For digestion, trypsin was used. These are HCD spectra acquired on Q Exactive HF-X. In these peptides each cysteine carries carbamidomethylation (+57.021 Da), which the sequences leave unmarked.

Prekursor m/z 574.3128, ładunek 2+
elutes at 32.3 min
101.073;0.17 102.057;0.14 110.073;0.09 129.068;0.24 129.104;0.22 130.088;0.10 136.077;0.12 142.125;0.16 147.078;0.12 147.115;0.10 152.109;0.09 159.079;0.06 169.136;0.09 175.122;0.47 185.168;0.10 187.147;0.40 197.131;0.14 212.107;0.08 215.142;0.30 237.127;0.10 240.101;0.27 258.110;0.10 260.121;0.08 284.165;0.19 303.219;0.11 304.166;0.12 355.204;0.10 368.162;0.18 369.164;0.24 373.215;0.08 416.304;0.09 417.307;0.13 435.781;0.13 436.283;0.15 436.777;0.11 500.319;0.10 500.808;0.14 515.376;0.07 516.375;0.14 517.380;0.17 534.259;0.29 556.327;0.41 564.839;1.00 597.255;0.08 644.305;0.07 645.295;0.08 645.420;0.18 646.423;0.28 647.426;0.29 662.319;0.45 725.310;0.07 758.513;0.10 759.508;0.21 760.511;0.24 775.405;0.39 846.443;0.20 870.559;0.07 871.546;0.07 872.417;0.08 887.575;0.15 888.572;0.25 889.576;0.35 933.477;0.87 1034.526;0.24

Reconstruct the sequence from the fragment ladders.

The neutral mass calculated from the precursor m/z 574.3128 and charge 2+ is 1146.611 Da.

y ladder (C-terminus first), start = water + proton (19.018):
y1 175.122: +156.104 = R
y2 304.166: +129.044 = E
y4 534.259: +230.093 = a gap that may be E + T, or M + V (this step gives no order)
y5 662.319: +128.060 = Q
y6 775.405: +113.086 = L/I
y7 846.443: +71.038 = A
y8 933.477: +87.034 = S
y9 1034.526: +101.049 = T
From the last y ion to the intact peptide (MH+): 113.09 = L/I

The b-ion series, read from the N-terminus, with a start of 1.007 (one proton):
b2 215.142: +214.135 = a gap that may be L/I + T (this step gives no order)
b4 373.215: +158.073 = a gap that may be A + S, or G + T (this step gives no order)

Sequence with mass gaps: LTSALQ<230.093>ER. L is written for L/I.

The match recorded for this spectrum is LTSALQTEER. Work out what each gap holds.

The gap of 230.093 is TE, calculated 230.090.
Peptide mass: 1146.588 Da (calculated).

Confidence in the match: almost certain
Assignments:
101.073  immonium Q
102.057  immonium E
175.122  y1
187.147  a2
197.131  b2-H2O
215.142  b2
284.165  b3-H2O
304.166  y2
355.204  b4-H2O
373.215  b4
534.259  y4
644.305  y5-H2O
645.295  y5-NH3
662.319  y5
775.405  y6
846.443  y7
933.477  y8
1034.526  y9